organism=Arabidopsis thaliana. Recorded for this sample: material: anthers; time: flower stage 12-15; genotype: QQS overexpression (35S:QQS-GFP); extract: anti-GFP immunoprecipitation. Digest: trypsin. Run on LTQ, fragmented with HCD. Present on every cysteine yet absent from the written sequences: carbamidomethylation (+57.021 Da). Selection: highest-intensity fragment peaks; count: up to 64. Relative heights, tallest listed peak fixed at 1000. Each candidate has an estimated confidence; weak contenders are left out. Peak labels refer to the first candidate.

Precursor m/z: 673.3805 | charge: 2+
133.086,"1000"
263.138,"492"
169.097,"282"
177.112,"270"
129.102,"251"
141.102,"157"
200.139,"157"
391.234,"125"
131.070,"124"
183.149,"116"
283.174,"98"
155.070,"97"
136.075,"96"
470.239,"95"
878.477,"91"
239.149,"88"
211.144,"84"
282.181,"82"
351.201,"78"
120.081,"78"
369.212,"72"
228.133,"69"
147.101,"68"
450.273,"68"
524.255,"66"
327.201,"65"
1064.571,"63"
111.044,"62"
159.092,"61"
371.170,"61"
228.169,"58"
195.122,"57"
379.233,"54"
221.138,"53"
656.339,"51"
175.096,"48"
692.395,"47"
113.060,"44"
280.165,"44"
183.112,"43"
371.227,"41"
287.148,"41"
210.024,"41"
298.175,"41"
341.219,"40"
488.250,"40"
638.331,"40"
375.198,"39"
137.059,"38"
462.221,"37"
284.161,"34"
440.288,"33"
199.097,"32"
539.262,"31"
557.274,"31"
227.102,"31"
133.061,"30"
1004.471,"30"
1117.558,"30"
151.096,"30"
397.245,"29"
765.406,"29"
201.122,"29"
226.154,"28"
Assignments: 263.14 (y2 +PF), 391.23 (y3 +K), 692.40 (y6 +TTV), 878.48 (y7 +W), 1064.57 (y9 +SV), 169.10 (b2 +AP), 282.18 (b3 +I), 369.21 (b4 +S), 351.20 (b4-18), 450.27 (b5-18), 141.10 (a2), 341.22 (a4), 280.17 (int. PIS-18), 298.18 (int. PIS), 397.25 (int. PISV), 488.25 (int. VWTT), 120.08 (immonium F), 159.09 (immonium W)
Call: APISVWTTVKPF
Est. probability: 99%
Modifications: none | Theoretical neutral mass: 1344.7442 Da | Precursor mass error: +1.7 ppm | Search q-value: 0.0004 | Cleavage: one end was not made by the enzyme